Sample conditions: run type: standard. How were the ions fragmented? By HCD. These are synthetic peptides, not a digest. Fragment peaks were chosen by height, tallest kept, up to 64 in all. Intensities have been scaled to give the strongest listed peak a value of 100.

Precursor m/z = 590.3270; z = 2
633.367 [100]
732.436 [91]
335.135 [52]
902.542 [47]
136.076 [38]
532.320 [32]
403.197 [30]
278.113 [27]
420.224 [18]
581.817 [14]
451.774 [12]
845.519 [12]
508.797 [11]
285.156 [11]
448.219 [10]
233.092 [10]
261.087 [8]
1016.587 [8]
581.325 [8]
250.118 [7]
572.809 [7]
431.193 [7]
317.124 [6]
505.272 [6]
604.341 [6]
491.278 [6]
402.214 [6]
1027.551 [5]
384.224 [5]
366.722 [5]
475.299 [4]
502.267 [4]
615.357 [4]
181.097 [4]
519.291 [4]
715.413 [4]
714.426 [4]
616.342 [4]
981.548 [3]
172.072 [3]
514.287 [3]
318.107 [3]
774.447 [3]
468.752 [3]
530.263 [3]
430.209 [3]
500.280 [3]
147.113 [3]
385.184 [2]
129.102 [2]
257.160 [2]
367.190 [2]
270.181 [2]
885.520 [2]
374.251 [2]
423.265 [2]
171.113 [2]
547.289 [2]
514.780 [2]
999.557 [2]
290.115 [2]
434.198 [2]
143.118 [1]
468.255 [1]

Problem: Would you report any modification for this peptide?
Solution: No modification to report.

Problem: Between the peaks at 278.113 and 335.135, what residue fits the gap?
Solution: Spacing 57.022 -> glycine (G), residue mass 57.021.

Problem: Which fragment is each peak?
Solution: y6 at 633.367, y7 at 732.436, b3 at 335.135, y9 at 902.542, immonium Y at 136.076, y5 at 532.320, b2 at 278.113, a4 at 420.224, parent-NH3 2+ at 581.817, y9 2+ at 451.774, y8 at 845.519, y10 2+ at 508.797, int. NGL at 285.156, b4 at 448.219, b2-NH3 at 261.087, y10 at 1016.587, parent-H2O 2+ at 581.325, a2 at 250.118, b4-NH3 at 431.193, b3-H2O at 317.124, int. NGLV at 384.224, y7 2+ at 366.722, y4 at 475.299, y6-H2O at 615.357, a5 at 519.291, y7-NH3 at 715.413, y7-H2O at 714.426, y6-NH3 at 616.342, int. NG at 172.072, b3-NH3 at 318.107, b5-NH3 at 530.263, b4-H2O at 430.209, y10-NH3 2+ at 500.280, y1 at 147.113, y1-H2O at 129.102, int. GLV at 270.181, y9-NH3 at 885.520, y3 at 374.251, y8 2+ at 423.265, int. GL at 171.113, b5 at 547.289, y10-NH3 at 999.557, int. GL-CO at 143.118

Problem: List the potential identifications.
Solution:
1) YNGLVTGTRAK: 99%

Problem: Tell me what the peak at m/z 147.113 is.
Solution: m/z 147.113 is due to y1, that is, the last residue (K), charge 1+.